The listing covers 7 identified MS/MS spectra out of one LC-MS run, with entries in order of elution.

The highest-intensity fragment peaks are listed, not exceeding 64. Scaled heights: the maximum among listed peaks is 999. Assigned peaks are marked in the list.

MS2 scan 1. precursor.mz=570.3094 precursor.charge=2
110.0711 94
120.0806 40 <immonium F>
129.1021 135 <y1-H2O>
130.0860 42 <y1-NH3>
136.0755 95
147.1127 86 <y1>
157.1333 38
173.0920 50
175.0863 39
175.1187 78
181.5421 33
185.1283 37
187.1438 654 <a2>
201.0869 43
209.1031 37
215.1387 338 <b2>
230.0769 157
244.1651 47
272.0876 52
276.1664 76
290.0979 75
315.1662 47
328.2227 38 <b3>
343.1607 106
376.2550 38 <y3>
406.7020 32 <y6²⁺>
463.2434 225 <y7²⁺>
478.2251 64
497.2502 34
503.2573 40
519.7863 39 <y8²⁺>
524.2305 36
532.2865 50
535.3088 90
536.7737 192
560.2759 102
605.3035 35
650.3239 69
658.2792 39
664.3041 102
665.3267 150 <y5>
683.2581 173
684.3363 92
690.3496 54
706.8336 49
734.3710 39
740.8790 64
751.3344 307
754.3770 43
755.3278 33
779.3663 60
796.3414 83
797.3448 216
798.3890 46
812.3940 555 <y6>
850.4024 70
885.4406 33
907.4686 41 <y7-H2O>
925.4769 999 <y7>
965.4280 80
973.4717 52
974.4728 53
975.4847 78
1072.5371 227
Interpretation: TIIFC[Carbamidomethyl]ETKK 0.99
Calculated mass: 1138.6056 Da
Share of listed intensity explained: 47%
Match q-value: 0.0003
Species: Homo sapiens
Likely interfering peptide: NDIASHPPVEGSYAPR/3 at m/z 570.61, with y1 175.1187, b2 230.0769, b3 343.1607, y6 650.3239, y7 779.3663, y9 975.4847, y10 1072.5371

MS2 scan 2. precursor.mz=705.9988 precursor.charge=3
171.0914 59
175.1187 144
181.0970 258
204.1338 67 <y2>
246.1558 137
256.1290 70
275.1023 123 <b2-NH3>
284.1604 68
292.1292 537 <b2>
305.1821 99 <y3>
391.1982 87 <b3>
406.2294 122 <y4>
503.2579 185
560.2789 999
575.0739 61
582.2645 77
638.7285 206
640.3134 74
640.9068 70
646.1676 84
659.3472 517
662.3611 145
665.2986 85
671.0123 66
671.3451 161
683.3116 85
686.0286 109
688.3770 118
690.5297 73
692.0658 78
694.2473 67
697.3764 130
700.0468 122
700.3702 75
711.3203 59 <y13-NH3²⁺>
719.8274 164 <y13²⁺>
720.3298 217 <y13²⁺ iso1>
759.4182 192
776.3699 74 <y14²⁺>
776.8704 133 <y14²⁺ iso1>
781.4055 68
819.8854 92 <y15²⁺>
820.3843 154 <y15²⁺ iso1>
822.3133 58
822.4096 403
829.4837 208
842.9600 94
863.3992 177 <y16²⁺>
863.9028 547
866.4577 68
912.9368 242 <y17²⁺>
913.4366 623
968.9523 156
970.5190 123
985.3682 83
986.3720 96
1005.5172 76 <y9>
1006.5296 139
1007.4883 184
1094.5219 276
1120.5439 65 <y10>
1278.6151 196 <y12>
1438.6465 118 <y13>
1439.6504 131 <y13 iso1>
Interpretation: YQVSSLC[Carbamidomethyl]GTDNEDKITTGK 0.99
Calculated mass: 2114.9790 Da
Share of listed intensity explained: 28%
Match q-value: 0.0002
Species: Homo sapiens

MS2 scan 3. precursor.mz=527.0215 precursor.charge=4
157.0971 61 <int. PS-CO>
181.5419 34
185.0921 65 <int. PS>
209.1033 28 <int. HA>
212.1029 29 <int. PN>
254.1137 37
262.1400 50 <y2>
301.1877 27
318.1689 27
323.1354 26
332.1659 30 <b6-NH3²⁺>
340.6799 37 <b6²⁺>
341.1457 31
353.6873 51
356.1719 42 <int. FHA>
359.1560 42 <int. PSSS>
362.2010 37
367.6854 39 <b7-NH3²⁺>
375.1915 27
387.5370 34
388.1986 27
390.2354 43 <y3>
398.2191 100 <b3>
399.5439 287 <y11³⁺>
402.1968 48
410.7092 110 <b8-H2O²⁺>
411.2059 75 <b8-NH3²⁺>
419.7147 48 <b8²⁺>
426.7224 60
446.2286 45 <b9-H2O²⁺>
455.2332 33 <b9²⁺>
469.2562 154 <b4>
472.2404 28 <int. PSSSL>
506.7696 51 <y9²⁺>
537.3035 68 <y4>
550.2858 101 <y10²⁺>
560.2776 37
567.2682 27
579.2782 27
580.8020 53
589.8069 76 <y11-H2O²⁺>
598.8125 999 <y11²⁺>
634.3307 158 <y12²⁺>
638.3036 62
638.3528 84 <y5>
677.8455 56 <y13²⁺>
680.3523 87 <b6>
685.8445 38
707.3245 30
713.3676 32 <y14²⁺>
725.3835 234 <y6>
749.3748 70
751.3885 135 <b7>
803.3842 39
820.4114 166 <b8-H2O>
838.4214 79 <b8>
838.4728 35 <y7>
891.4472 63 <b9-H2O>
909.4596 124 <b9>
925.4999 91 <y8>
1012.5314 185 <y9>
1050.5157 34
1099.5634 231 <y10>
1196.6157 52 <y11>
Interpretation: IFHAPNASAPSSSLSTFKDK 0.99
Calculated mass: 2104.0589 Da
Share of listed intensity explained: 83%
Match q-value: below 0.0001
Species: Homo sapiens

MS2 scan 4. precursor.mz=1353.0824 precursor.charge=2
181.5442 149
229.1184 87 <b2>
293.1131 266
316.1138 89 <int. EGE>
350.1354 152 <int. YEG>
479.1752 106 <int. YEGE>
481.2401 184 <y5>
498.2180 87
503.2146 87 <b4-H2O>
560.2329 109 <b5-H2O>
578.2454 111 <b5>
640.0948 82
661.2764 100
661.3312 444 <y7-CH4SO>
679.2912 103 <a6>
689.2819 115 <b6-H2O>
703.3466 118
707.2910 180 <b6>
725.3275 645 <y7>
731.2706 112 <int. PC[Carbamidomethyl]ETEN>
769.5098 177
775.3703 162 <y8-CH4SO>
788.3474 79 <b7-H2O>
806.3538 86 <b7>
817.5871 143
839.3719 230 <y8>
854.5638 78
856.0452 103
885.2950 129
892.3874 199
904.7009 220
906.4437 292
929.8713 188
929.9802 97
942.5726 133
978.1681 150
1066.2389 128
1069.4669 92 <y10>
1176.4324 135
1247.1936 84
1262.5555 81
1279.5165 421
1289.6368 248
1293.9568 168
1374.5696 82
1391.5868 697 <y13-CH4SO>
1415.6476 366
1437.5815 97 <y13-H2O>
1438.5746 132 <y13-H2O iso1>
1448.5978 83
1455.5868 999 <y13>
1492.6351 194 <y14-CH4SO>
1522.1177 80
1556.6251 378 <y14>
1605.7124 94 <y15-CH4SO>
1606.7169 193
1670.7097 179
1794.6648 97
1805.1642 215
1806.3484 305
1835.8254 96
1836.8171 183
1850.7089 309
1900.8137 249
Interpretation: EVYEGEVTELTPC[Carbamidomethyl]ETENPM[Oxidation]GGYGK 0.90
Calculated mass: 2704.1520 Da
Share of listed intensity explained: 47%
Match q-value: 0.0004
Species: Homo sapiens

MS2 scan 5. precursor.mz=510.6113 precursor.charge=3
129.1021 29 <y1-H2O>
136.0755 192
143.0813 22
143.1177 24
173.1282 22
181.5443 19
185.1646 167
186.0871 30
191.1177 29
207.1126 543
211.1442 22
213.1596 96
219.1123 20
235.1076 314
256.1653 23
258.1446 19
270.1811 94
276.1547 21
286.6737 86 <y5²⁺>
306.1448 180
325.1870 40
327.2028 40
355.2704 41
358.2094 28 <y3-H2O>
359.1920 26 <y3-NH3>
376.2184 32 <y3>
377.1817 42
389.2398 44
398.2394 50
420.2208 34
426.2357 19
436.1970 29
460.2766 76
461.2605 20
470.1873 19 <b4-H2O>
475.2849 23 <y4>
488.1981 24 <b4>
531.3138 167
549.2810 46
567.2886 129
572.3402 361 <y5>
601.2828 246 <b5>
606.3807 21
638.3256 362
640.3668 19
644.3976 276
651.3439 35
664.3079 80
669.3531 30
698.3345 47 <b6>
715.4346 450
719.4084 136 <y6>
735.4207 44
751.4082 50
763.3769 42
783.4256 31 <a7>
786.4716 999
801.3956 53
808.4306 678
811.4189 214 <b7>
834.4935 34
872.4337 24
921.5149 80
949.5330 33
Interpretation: KDEDIPLFPVQTK 0.99
Calculated mass: 1528.8137 Da
Share of listed intensity explained: 18%
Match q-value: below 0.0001
Species: Homo sapiens
Likely interfering peptide: AYAALAALEK/2 at m/z 510.79, with b2 235.1076, y2 276.1547, b3 306.1448, b4 377.1817, y3 389.2398, y4 460.2766, y5 531.3138, y6 644.3976, y7 715.4346, y8 786.4716, y9 949.5330

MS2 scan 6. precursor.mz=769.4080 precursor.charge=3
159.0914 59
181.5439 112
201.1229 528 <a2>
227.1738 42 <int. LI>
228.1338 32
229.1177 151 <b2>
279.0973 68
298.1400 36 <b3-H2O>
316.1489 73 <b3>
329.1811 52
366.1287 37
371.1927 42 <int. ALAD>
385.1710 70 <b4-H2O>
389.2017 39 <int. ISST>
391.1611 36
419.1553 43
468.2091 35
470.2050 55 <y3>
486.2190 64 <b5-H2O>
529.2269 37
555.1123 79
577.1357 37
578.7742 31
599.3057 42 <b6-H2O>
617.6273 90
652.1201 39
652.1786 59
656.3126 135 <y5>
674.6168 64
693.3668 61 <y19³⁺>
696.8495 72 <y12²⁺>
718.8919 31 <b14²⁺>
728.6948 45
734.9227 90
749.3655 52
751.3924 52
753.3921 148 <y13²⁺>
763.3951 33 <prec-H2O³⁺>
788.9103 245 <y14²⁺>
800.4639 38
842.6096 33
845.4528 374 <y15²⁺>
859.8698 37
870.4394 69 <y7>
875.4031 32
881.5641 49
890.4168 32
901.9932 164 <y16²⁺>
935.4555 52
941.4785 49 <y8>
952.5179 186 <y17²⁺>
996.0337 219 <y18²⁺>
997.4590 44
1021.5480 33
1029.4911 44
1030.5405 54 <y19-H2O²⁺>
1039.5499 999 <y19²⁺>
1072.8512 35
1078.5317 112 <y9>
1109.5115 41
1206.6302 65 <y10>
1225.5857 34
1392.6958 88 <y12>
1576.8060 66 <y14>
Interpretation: DISSTLIALADKHATLSVC[Carbamidomethyl]YK 0.99
Calculated mass: 2305.1988 Da
Share of listed intensity explained: 72%
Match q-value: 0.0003
Species: Homo sapiens

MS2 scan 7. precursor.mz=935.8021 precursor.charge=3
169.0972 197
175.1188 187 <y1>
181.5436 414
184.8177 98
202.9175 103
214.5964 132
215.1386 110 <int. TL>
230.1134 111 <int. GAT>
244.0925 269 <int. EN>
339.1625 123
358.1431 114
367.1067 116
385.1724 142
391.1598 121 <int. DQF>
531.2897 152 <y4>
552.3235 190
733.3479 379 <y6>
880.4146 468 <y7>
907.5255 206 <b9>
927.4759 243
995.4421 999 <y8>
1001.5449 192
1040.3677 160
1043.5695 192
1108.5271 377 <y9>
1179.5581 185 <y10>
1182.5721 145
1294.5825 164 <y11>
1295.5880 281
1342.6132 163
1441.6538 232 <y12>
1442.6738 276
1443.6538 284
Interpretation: IPVIENLGATLDQFDAIDFSDNEIR 0.90
Calculated mass: 2804.3869 Da
Share of listed intensity explained: 53%
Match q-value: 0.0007
Species: Homo sapiens

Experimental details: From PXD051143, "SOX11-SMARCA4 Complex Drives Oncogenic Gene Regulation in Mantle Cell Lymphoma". The sample was obtained from Homo sapiens. The sample: strain: JVM2; material: nuclear protein extract; genotype: BioID2-SOX11 fusion; treatment: doxycycline 0.1 ug/mL and biotin 50 uM; time: 24 h; extract: streptavidin pull-down of biotinylated proteins. Digestion of the proteins employed trypsin. The spectra come from Orbitrap Fusion Lumos, and fragmentation was by HCD.